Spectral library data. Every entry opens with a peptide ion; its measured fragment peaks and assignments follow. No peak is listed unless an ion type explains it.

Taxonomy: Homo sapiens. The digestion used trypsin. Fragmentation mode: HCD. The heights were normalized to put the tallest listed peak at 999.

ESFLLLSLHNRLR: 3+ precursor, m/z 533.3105
110.07 : 17 = Imm-H
120.08 : 353 = Imm-F
175.12 : 75 = y1
189.09 : 53 = a2
199.07 : 69 = b2-H2O
199.18 : 52 = internal LL-CO
207.11 : 38 = internal SF-CO
217.08 : 40 = b2
227.17 : 32 = internal LL
233.16 : 71 = internal FL-CO
235.11 : 21 = internal SF
261.16 : 37 = internal FL
288.20 : 21 = y2
296.20 : 10 = internal LLS-H2O
314.21 : 10 = internal LLS
339.69 : 32 = y5-NH3++
346.14 : 93 = b3-H2O
348.21 : 33 = y5++
364.15 : 28 = b3
374.24 : 10 = internal FLL
396.23 : 13 = y6-NH3++
404.75 : 44 = y6++
439.75 : 43 = y7-NH3++
448.26 : 305 = y7++
459.22 : 106 = b4-H2O
495.80 : 29 = y8-H2O++
496.29 : 78 = y8-NH3++
504.81 : 792 = y8++
541.32 : 36 = y4-NH3
552.34 : 30 = y9-H2O++
552.84 : 72 = y9-NH3++
558.35 : 13 = y4
561.35 : 999 = y9++
572.31 : 17 = b5-H2O
609.38 : 35 = y10-NH3++
617.89 : 469 = y10++
678.38 : 45 = y5-NH3
682.91 : 18 = y11-NH3++
691.42 : 265 = y11++
695.40 : 18 = y5
734.94 : 77 = y12++
791.46 : 15 = y6-NH3
878.49 : 39 = y7-NH3
895.52 : 12 = y7
991.57 : 13 = y8-NH3
Match probability: 99%